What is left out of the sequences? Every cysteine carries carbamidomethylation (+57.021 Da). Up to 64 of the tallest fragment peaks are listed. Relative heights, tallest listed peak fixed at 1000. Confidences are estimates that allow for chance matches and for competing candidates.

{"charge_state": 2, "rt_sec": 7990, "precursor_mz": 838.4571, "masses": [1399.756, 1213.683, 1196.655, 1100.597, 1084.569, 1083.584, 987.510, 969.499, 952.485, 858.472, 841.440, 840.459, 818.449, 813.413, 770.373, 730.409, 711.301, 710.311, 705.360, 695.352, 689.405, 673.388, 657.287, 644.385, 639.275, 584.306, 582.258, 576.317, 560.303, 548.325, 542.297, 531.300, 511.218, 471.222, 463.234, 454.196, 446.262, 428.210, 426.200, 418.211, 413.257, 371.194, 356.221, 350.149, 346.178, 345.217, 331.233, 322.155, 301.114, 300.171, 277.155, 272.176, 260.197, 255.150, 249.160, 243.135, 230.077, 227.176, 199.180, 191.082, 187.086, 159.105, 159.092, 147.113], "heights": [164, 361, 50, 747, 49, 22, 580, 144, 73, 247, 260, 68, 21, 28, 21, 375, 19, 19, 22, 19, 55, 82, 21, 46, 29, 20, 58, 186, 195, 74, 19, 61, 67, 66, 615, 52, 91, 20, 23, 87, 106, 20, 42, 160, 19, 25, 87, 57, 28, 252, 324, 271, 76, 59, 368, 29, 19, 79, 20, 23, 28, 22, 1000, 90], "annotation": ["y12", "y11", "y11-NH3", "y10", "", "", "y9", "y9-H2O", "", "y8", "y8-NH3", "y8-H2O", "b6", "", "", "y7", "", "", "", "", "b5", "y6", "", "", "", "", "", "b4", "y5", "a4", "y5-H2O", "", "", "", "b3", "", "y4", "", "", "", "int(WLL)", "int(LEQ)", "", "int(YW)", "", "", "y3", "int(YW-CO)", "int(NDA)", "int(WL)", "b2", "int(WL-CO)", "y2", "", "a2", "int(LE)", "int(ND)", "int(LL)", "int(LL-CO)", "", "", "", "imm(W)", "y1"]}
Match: LYWLLEQGLNDAIK
Match confidence: confident
PTMs: none | Chemical formula: C79H122N18O22 | Monoisotopic mass: 1674.8981 Da | Precursor mass error: +0.9 ppm | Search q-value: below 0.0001 | Protein: Restriction endonuclease type I HsdR N-terminal domain-containing protein (Bd2673, Q6MJU5) | Protein positions: 230-243 | Protein's organism: Bdellovibrio bacteriovorus | Precursor neutral mass: 1674.900 Da

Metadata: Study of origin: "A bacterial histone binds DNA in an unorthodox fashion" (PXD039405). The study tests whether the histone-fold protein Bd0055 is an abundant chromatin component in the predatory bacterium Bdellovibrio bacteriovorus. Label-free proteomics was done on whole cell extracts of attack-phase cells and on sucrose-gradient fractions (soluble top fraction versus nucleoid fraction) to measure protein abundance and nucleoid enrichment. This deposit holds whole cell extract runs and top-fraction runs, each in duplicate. Conditions of this sample: organism: Bdellovibrio bacteriovorus; material: cells; extract: whole cell extract; method: Q Exactive, HCD, 120 min gradient. The protein sample was treated with trypsin for digestion. Fragmentation method: HCD.